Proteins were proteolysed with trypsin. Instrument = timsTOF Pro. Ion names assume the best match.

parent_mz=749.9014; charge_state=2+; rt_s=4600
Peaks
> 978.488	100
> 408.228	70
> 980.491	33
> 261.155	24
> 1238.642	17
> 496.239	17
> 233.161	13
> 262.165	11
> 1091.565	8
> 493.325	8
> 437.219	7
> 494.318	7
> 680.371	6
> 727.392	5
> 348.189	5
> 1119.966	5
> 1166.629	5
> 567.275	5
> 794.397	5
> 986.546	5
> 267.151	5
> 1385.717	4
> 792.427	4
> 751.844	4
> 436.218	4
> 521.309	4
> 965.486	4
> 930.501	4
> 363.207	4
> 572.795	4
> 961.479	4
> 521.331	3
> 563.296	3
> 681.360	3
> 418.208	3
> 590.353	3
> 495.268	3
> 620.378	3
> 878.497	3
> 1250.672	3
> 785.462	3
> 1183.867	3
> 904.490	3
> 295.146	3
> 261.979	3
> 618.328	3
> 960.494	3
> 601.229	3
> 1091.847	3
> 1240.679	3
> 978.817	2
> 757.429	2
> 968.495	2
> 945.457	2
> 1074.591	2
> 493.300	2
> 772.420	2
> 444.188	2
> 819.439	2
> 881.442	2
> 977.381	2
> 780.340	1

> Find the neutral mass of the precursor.
1497.788 Da; that is (m/z − 1.00728) times 2.

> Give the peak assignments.
233.161,a2
261.155,b2
267.151,FF-CO internal
295.146,FF internal
348.189,LAY internal
408.228,b3
496.239,y4
521.309,b4
567.275,y5
680.371,y6
794.397,y7
819.439,b7
881.442,y8
960.494,y9-H2O
961.479,y9-NH3
978.488,y9
986.546,b9-NH3
1091.565,y10
1166.629,b10
1238.642,y11
1385.717,y12

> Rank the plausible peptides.
#1 IFFLPSNLAYGEK (99%)